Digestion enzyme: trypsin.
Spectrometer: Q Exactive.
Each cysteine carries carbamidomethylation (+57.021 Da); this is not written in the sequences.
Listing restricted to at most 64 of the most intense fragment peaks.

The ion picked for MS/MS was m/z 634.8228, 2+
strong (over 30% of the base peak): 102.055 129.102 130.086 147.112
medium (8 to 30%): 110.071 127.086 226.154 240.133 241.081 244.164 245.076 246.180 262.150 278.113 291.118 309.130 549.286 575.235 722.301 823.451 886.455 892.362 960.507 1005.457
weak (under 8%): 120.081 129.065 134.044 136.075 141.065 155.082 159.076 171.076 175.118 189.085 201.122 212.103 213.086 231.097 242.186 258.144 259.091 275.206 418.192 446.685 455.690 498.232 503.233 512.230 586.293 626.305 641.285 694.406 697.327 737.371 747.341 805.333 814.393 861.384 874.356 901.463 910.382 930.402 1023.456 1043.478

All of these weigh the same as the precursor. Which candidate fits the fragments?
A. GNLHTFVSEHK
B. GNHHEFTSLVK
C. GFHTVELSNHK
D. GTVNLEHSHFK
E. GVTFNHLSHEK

Answer: B
The counts of b and y ions that match are 2 for A, 13 for B, 1 for C, 3 for D and 2 for E.

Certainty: 0.99
Peak annotations: 129.102 (y1-H2O), 147.112 (y1), 130.086 (y1-NH3), 102.055 (immonium E), 110.071 (immonium H), 246.180 (y2), 892.362 (b8-H2O), 960.507 (y8), 722.301 (b6), 291.118 (b3-H2O), 823.451 (y7), 309.130 (b3), 549.286 (y9^2+), 575.235 (b5), 1005.457 (b9-H2O), 455.690 (b8^2+), 1023.456 (b9), 120.081 (immonium F), 171.076 (int. TS-H2O), 201.122 (int. SL), 694.406 (y6), 446.685 (b8-H2O^2+), 910.382 (b8), 503.233 (b9-H2O^2+), 189.085 (int. TS), 805.333 (b7-H2O), 626.305 (parent-NH3^2+), 512.230 (b9^2+)